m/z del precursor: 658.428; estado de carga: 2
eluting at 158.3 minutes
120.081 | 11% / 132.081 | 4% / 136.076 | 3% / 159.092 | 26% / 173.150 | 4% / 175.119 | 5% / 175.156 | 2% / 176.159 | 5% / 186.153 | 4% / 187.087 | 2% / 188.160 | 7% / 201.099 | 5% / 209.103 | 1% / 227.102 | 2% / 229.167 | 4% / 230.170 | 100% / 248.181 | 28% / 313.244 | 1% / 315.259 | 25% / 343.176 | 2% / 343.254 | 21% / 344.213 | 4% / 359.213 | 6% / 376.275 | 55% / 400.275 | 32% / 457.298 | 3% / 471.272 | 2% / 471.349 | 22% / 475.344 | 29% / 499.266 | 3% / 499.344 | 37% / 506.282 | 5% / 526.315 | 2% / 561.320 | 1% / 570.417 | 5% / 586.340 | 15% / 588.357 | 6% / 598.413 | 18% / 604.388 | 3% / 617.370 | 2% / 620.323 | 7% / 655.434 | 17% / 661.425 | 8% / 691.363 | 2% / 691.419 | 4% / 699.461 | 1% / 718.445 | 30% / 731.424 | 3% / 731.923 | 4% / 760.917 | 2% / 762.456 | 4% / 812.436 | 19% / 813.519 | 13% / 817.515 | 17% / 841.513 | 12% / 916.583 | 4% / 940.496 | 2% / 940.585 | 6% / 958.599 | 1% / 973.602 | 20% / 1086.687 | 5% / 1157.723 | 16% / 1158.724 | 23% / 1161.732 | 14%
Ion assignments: 159.092 -> Imm-W; 230.170 -> intact tag; 315.259 -> a1; 343.176 -> internal VGW; 343.254 -> b1; 376.275 -> y1; 400.275 -> b2; 471.349 -> a3; 475.344 -> y2; 499.344 -> b3; 570.417 -> a4; 598.413 -> b4; 655.434 -> b5; 661.425 -> y3; 718.445 -> y4; 813.519 -> a6; 817.515 -> y5; 841.513 -> b6; 916.583 -> y6; 940.585 -> b7; 973.602 -> y7
Best candidate: [TMT6plex]-IGVVGWVK[TMT6plex] (prob. 0.99)
Calculated monoisotopic mass: 1314.8429 Da
Intensity explained: 67%
Bonds covered: 7 of 7
Protein: Acylphosphatase-2 (ACYP2, P14621)
Protein's organism: Homo sapiens
Residues whose order the peaks leave open: none

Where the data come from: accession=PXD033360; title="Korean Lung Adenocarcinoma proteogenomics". The sample material stems from Homo sapiens. Proteogenomic study of lung adenocarcinoma in never-smokers lacking EGFR and ALK alterations, integrating genome, transcriptome and TMT-based proteome and phosphoproteome of tumors and adjacent normal tissue. Tumors were classified into proliferation, immune, angiogenesis and metabolism subgroups with distinct outcomes. Each run is one high-pH fraction of a TMT 10-plex set mixing several patients' samples. Sample details: material: lung tissue; clinical group: never-smoker lung adenocarcinoma without EGFR or ALK alteration; extract: tryptic peptides, high-pH reversed-phase fraction, global proteome; fraction: 7. Cleavage enzyme: trypsin. Setup: Q Exactive, HCD.